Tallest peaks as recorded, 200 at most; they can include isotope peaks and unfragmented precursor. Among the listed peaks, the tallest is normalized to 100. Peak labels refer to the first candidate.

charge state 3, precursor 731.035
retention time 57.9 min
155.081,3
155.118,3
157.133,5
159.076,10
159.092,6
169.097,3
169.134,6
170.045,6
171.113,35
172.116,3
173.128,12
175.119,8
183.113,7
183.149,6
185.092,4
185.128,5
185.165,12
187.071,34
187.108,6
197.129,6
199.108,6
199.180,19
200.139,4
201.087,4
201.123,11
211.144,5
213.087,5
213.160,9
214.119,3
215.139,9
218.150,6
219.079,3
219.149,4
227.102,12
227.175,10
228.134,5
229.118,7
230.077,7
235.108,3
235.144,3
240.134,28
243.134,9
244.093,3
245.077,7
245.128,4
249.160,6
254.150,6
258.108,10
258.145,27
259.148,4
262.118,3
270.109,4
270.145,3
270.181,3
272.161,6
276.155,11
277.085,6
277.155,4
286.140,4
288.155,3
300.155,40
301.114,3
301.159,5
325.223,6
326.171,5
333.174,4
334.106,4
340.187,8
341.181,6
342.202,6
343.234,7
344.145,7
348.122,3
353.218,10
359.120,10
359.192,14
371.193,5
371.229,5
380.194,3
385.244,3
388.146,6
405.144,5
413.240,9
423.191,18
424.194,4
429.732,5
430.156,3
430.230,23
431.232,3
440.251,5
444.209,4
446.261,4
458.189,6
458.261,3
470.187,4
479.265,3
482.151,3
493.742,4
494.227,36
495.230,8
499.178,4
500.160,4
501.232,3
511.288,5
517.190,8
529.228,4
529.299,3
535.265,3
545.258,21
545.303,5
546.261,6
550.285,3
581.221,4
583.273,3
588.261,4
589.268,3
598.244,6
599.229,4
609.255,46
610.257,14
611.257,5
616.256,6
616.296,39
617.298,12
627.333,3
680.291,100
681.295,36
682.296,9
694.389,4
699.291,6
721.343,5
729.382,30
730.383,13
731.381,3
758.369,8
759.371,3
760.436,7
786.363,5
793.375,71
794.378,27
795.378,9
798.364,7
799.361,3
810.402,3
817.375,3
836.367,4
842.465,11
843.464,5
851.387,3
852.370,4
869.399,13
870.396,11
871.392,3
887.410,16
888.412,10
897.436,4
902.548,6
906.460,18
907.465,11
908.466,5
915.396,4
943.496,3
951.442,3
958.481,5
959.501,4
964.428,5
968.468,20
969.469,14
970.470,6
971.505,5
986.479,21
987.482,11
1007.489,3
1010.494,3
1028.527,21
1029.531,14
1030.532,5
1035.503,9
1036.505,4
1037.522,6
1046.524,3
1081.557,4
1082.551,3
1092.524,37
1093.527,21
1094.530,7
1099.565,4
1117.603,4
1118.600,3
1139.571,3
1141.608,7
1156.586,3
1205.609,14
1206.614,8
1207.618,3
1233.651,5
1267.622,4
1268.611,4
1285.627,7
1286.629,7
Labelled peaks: internal IA-CO = 157.13; internal AS = 159.08; b2+ = 171.11; b2+ isotope = 172.12; internal SI-CO = 173.13; internal SI-H2O = 183.11; internal IA = 185.13; internal VI-CO = 185.17; internal GE = 187.07; internal LI-CO = 199.18; internal SI = 201.12; internal VI = 213.16; internal EL-CO = 215.14; internal AM(+15.99) = 219.08; internal LI = 227.18; internal EV = 229.12; internal ND = 230.08; b3-H2O+ = 240.13; internal EL = 243.13; internal DE = 245.08; internal ASI-H2O = 254.15; internal ADA = 258.11; b3+ = 258.15; b3+ isotope = 259.15; internal SIS-H2O = 270.15; internal VIG = 270.18; internal ASI = 272.16; y2+ = 276.16; internal M(+15.99)E = 277.09; internal SIS = 288.16; internal IGE = 300.16; internal AND = 301.11; internal IGE isotope = 301.16; internal DAM(+15.99) = 334.11; internal EVI = 342.20; a4+ = 343.23; internal DEV = 344.15; internal AM(+15.99)E = 348.12; b4-H2O+ = 353.22; internal NDE = 359.12; y3-CH4SO+ = 359.19; internal IADA = 371.19; b4+ = 371.23; internal SAND = 388.15; internal ADAM(+15.99) = 405.14; internal IGEL = 413.24; y3+ = 423.19; y3+ isotope = 424.19; internal ANDE = 430.16; y4-CH4SO+ = 430.23; y4-CH4SO+ isotope = 431.23; b5-H2O+ = 440.25; internal NDEV = 458.19; b5+ = 458.26; y4+ = 494.23; y4+ isotope = 495.23; b6-H2O+ = 511.29; b6+ = 529.30; y5-CH4SO+ = 545.26; y5-CH4SO+ isotope = 546.26; y5+ = 609.26; y5+ isotope = 610.26; y5+ 2nd isotope = 611.26; y6-CH4SO+ = 616.30; y6-CH4SO+ isotope = 617.30; y6+ = 680.29; y6+ isotope = 681.30; y6+ 2nd isotope = 682.30; y7-CH4SO+ = 729.38; y7-CH4SO+ isotope = 730.38; y7-CH4SO+ 2nd isotope = 731.38; b8+ = 758.37; b8+ isotope = 759.37; y7+ = 793.38; y7+ isotope = 794.38; y7+ 2nd isotope = 795.38; y8-CH4SO+ = 842.47; y8-CH4SO+ isotope = 843.46; b9-H2O+ = 869.40; b9-H2O+ isotope = 870.40; b9-H2O+ 2nd isotope = 871.39; b9+ = 887.41; b9+ isotope = 888.41; y8+ = 906.46; y8+ isotope = 907.47; y8+ 2nd isotope = 908.47; a10+ = 958.48; b10-H2O+ = 968.47; b10-H2O+ isotope = 969.47; b10-H2O+ 2nd isotope = 970.47; y9-CH4SO+ = 971.51; b10+ = 986.48; b10+ isotope = 987.48; y10-CH4SO+ = 1028.53; y10-CH4SO+ isotope = 1029.53; y10-CH4SO+ 2nd isotope = 1030.53; y9+ = 1035.50; y9+ isotope = 1036.51; b11-H2O+ = 1081.56; b11-H2O+ isotope = 1082.55; y10+ = 1092.52; y10+ isotope = 1093.53; y10+ 2nd isotope = 1094.53; b11+ = 1099.57; y11-CH4SO+ = 1141.61; b12+ = 1156.59; y11+ = 1205.61; y11+ isotope = 1206.61; y11+ 2nd isotope = 1207.62; b13-H2O+ = 1267.62; b13+ = 1285.63; b13+ isotope = 1286.63
Best hit: VASISANDEVIGELIADAM(+15.99)EK
Reliability: 99%
Not ruled out: n/a
Modified residues: oxidation on M19
Formula: C92H155N23O36S
Theoretical neutral mass: 2190.0726 Da
Bonds covered: 17 of 20
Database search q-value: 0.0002
Protein's organism: Acetivibrio thermocellus
Residues whose order the peaks leave open: V1-A2, N7-D8, E20-K21

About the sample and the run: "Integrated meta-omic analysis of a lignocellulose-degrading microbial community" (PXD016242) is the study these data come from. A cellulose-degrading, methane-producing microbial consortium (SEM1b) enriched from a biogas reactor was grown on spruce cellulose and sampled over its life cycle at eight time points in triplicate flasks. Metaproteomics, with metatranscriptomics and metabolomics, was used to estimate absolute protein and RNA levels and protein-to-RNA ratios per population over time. The sample: organism: SEM1b microbial consortium (Ruminiclostridium thermocellum, Coprothermobacter proteolyticus, Methanothermobacter thermautotrophicus and others); material: cells from culture; medium: spruce cellulose medium; time: 23 h. The proteins were cleaved with trypsin. These are HCD spectra acquired on Q Exactive.